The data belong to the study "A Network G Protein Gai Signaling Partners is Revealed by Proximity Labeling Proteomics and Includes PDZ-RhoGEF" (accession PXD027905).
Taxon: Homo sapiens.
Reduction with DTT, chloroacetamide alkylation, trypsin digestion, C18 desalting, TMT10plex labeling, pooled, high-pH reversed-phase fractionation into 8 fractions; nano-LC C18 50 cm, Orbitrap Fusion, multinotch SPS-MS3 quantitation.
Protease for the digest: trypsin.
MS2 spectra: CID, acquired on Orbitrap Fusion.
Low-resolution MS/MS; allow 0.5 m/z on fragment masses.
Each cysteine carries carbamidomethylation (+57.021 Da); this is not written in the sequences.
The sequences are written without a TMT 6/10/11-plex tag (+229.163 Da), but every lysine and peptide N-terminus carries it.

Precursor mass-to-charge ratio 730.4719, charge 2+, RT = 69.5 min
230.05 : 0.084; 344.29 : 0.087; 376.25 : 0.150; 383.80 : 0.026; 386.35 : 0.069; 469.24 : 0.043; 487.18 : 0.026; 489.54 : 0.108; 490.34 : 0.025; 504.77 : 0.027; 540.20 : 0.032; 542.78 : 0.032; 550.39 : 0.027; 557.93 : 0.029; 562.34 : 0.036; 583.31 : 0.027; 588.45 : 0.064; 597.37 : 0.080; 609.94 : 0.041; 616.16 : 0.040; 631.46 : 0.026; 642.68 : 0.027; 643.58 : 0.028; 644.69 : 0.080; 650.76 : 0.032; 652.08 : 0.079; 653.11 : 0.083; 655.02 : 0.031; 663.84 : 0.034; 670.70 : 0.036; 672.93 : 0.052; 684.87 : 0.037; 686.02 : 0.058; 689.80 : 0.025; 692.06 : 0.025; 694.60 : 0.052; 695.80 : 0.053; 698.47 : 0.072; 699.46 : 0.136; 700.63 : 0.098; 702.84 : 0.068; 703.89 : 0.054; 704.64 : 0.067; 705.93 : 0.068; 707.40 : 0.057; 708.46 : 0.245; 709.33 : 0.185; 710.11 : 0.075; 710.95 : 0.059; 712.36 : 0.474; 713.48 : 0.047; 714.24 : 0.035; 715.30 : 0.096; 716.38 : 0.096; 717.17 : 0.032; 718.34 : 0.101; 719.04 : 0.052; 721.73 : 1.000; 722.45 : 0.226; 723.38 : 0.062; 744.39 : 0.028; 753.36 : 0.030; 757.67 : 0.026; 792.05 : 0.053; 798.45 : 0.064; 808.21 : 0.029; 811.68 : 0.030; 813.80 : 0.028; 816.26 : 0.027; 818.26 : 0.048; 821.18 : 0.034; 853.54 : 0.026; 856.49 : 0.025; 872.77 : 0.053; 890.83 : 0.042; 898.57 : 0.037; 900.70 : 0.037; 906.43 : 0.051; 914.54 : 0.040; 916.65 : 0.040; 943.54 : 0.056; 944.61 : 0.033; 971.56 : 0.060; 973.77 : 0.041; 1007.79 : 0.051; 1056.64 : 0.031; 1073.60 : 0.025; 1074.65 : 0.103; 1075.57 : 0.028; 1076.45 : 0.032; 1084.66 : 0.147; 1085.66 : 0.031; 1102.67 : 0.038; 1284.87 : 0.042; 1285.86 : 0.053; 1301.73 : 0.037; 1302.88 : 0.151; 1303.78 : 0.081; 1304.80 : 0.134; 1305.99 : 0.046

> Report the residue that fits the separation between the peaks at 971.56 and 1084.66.
Here the gap is 113.10, a match for leucine or isoleucine (L/I) with its residue mass of 113.08.

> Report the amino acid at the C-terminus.
K (lysine).

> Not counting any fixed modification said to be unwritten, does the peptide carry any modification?
Modifications to report: none.

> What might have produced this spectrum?
RTGTVQVLK
Conf.: high

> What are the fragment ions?
376.25 y1+, 386.35 b1+, 469.24 b2-H2O+, 588.45 y3+, 698.47 y4-H2O+, 699.46 y4-NH3+, 716.38 y4+, 721.73 precursor-H2O++, 722.45 precursor-NH3++, 744.39 b5+, 898.57 y6-H2O+, 916.65 y6+, 943.54 a7+, 971.56 b7+, 1074.65 y8+, 1075.57 y8+ isotope, 1084.66 b8+, 1085.66 b8+ isotope

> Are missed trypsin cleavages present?
1 in total, after R1.